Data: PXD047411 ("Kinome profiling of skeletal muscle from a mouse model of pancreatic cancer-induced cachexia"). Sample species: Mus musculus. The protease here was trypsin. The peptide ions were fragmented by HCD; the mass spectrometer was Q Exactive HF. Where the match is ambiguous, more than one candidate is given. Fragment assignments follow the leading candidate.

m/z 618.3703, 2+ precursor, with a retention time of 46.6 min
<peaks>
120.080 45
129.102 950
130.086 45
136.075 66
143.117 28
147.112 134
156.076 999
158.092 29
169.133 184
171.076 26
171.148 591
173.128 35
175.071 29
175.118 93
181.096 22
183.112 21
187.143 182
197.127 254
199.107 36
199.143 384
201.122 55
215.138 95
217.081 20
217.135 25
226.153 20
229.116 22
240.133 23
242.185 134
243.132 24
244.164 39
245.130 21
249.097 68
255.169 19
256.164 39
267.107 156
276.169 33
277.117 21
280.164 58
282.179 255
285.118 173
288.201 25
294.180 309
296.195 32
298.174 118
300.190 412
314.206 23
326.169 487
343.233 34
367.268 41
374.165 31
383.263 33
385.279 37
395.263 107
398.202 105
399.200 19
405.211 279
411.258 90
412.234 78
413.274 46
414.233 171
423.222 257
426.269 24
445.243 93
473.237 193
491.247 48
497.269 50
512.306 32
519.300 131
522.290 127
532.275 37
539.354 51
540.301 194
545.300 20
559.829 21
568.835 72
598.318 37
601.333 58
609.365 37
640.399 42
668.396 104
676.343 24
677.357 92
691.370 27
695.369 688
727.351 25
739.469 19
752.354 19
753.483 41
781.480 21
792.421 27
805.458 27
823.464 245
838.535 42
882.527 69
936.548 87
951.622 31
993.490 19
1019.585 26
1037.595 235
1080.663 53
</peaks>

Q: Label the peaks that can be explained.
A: 156.076 y1, 285.118 y2, 398.202 y3, 497.269 y4, 598.318 y5, 695.369 y6, 823.464 y7, 412.234 y7²⁺, 936.548 y8, 1037.595 y9, 519.300 y9²⁺, 568.835 y10²⁺, 199.143 b2, 300.190 b3, 413.274 b4, 739.469 b7, 838.535 b8, 951.622 b9, 1080.663 b10, 267.107 y2-H2O, 677.357 y6-H2O, 805.458 y7-H2O, 1019.585 y9-H2O, 559.829 y10-H2O²⁺, 282.179 b3-H2O, 395.263 b4-H2O, 411.258 b8-NH3²⁺, 171.148 a2, 385.279 a4, 609.365 parent-H2O²⁺, 173.128 int. VT-CO, 181.096 int. PT-H2O, 183.112 int. VT-H2O, 187.143 int. TL-CO, 197.127 int. TL-H2O, 199.107 int. PT, 201.122 int. VT, 215.138 int. TL, 226.153 int. KP, 242.185 int. LK, 243.132 int. LE, 280.164 int. PTV-H2O, 296.195 int. VTL-H2O, 298.174 int. PTV, 314.206 int. VTL, 343.233 int. TLK, 426.269 int. KPTV, 540.301 int. PTVLE

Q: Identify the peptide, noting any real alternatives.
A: VVTLKPTVLEH
Confidence: near certain, 99%

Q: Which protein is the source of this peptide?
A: Titin (Ttn, A2ASS6), residues 31473 to 31483.